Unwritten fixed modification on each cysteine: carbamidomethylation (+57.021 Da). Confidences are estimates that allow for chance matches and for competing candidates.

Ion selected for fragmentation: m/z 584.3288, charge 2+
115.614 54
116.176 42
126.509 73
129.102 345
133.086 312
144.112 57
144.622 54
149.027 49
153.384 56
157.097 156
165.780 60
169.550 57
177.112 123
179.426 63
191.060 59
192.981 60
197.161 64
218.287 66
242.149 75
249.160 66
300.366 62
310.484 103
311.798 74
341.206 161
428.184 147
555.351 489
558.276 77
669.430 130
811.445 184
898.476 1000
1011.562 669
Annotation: 341.21 = y2; 811.45 = y6; 898.48 = y7; 1011.56 = y8; 157.10 = b2; 129.10 = a2
Proposed sequence: GVISDILEWK[+8.0142] - 80%

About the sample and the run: The sample was taken from Homo sapiens. Recorded for this sample: strain: Jurkat T cells with heavy-labelled Raji B cells; material: PD-1-OST affinity-purified complexes from cell lysate; extract: Strep-Tactin affinity purification. Digestion was done with trypsin. Spectra from Orbitrap Fusion Lumos. Multiply charged fragments may be listed at their singly charged m/z, since the data were charge-deconvoluted.